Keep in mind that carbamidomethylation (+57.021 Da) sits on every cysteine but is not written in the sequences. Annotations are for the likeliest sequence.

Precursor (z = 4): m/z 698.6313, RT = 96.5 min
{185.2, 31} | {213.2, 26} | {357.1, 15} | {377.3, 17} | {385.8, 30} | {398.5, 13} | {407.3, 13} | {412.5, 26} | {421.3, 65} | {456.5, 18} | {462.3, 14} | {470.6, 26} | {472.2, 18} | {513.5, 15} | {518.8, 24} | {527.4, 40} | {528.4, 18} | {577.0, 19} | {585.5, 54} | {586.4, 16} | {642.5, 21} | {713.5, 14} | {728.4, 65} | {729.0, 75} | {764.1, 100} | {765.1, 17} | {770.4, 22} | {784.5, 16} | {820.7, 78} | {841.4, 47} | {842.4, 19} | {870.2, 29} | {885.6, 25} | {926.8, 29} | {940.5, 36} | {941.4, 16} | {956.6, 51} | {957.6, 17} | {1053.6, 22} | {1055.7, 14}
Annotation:
y5	585.5
y6 +K	713.5
y7 +A	784.5
y8 +T	885.6
y9 +A	956.6
y10 +V	1055.7
y12++ +ID	642.5
y14++ +GD	728.4
y15++ +A	764.1
y16++ +L	820.7
y17++ +V	870.2
y18++ +L	926.8
b7	770.4
b7++	385.8
b8 +A	841.4
b8++	421.3
b9 +V	940.5
b10 +L	1053.6
b10++	527.4
b11++ +V	577.0
y5 isotope	586.4
b8 isotope	842.4
b9 isotope	941.4
y9 isotope	957.6
Best match: SHYGPNNAVLVLAGDIDVATAKPLVEK
Assignment confidence: 99%
Calculated mass: 2790.4916 Da; Explained intensity: 70%; Precursor neutral mass: 2790.496 Da; Order not fixed by the main ion series: S1-N7, G14-D15, I16-D17, P23-K27

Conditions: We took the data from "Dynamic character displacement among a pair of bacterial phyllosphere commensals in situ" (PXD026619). The study covers Rhizobium sp. Leaf68 and Sphingomonas sp. Leaf257. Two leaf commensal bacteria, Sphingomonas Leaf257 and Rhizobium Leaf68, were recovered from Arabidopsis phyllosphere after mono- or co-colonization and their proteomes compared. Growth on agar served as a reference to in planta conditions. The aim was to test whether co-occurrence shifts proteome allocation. Enzyme: trypsin. Mass spectrometer: Orbitrap Fusion. Fragmentation method: HCD. MS2 resolution: low (0.5 m/z tolerance).